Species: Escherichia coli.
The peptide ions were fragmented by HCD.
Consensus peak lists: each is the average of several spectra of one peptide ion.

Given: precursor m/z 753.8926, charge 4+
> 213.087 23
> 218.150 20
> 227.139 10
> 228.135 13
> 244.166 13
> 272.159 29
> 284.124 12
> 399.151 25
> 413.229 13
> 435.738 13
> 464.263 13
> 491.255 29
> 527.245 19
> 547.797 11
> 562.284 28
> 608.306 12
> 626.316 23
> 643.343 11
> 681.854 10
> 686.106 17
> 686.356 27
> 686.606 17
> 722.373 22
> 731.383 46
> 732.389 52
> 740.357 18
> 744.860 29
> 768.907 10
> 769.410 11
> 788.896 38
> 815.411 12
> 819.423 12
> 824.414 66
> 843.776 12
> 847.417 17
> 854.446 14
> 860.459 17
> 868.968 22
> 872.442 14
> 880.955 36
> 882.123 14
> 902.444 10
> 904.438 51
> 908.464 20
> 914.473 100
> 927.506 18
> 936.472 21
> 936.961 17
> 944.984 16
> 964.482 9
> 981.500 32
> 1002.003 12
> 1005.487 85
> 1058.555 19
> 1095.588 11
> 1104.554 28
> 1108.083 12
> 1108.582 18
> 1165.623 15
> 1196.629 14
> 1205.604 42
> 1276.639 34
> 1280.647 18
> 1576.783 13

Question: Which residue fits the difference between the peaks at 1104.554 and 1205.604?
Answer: A gap of 101.050 fits threonine (T), residue mass 101.048.

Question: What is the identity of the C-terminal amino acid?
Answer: K, that is, lysine.

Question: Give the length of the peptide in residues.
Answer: Residue count: 30.

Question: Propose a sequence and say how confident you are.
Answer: TGIPDADKVNIQIADGKATVTGDGLSQEAK
P(correct): 99%

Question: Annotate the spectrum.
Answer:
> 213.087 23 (PD internal)
> 218.150 20 (y2)
> 227.139 10 (none)
> 228.135 13 (NI internal)
> 244.166 13 (a3)
> 272.159 29 (b3)
> 284.124 12 (PDA internal)
> 399.151 25 (PDAD internal)
> 413.229 13 (none)
> 435.738 13 (none)
> 464.263 13 (none)
> 491.255 29 (none)
> 527.245 19 (PDADK internal)
> 547.797 11 (none)
> 562.284 28 (y5)
> 608.306 12 (none)
> 626.316 23 (PDADKV internal)
> 643.343 11 (none)
> 681.854 10 (none)
> 686.106 17 (y27++++)
> 686.356 27 (y27++++ isotope)
> 686.606 17 (y27++++ 2nd isotope)
> 722.373 22 (y15-H2O++)
> 731.383 46 (y15++)
> 732.389 52 (y7)
> 740.357 18 (none)
> 744.860 29 (none)
> 768.907 10 (none)
> 769.410 11 (none)
> 788.896 38 (y16++)
> 815.411 12 (y17-H2O++)
> 819.423 12 (none)
> 824.414 66 (y17++)
> 843.776 12 (y25+++)
> 847.417 17 (y8)
> 854.446 14 (none)
> 860.459 17 (b17-NH3++)
> 868.968 22 (b17++)
> 872.442 14 (y18-NH3++)
> 880.955 36 (y18++)
> 882.123 14 (y26+++)
> 902.444 10 (none)
> 904.438 51 (y9)
> 908.464 20 (none)
> 914.473 100 (y27+++)
> 927.506 18 (none)
> 936.472 21 (y19-NH3++)
> 936.961 17 (y19-NH3++ isotope)
> 944.984 16 (y19++)
> 964.482 9 (none)
> 981.500 32 (none)
> 1002.003 12 (none)
> 1005.487 85 (y10)
> 1058.555 19 (y21++)
> 1095.588 11 (none)
> 1104.554 28 (y11)
> 1108.083 12 (y22++)
> 1108.582 18 (y22++ isotope)
> 1165.623 15 (none)
> 1196.629 14 (none)
> 1205.604 42 (y12)
> 1276.639 34 (y13)
> 1280.647 18 (none)
> 1576.783 13 (y16)